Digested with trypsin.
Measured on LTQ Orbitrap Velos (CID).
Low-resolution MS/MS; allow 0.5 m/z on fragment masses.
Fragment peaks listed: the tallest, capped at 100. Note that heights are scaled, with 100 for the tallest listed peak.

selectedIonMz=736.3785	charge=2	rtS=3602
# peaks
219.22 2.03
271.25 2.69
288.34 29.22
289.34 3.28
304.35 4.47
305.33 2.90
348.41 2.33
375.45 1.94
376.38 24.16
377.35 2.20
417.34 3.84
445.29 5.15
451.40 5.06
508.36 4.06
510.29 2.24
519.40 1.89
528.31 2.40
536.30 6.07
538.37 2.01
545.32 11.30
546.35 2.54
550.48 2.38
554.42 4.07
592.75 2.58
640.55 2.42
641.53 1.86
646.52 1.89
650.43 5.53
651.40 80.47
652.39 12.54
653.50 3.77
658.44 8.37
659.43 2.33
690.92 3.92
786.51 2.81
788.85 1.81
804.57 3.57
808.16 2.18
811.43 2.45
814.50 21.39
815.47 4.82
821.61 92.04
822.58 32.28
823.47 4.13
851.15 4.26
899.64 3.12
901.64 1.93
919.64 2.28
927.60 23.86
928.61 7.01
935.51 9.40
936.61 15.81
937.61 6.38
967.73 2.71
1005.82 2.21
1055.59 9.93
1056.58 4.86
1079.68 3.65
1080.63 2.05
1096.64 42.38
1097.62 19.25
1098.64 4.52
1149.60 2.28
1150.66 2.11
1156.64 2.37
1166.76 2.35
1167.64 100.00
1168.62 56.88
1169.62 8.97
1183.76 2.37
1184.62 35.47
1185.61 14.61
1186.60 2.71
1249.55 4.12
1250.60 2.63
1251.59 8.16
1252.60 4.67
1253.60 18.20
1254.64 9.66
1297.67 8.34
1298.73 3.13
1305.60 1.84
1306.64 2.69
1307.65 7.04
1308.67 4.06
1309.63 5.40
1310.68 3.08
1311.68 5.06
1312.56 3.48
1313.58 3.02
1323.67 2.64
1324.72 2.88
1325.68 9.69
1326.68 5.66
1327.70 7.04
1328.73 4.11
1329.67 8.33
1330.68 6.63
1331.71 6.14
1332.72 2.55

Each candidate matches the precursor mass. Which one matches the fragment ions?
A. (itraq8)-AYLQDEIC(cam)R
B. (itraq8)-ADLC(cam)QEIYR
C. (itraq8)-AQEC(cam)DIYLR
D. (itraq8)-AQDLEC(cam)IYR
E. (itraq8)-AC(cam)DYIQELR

Option E, (itraq8)-AC(cam)DYIQELR. Matched b and y ions: 5 for A, 4 for B, 6 for C, 4 for D and 15 for E.

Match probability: 99%
Annotated peaks: 271.25 = y2-NH3, 288.34 = y2, 348.41 = a1, 376.38 = b1, 377.35 = b1 M+1, 417.34 = y3, 508.36 = a2, 536.30 = b2, 545.32 = y4, 546.35 = y4 M+1, 640.55 = y5-H2O, 651.40 = b3, 652.39 = b3 M+1, 658.44 = y5, 659.43 = y5 M+1, 786.51 = a4, 804.57 = y6-NH3, 814.50 = b4, 815.47 = b4 M+1, 821.61 = y6, 822.58 = y6 M+1, 919.64 = y7-NH3, 927.60 = b5, 928.61 = b5 M+1, 936.61 = y7, 937.61 = y7 M+1, 1055.59 = b6, 1056.58 = b6 M+1, 1079.68 = y8-NH3, 1080.63 = y8-NH3 M+1, 1096.64 = y8, 1097.62 = y8 M+1, 1156.64 = a7, 1167.64 = b7-NH3, 1168.62 = b7-NH3 M+1, 1184.62 = b7, 1185.61 = b7 M+1, 1297.67 = b8, 1298.73 = b8 M+1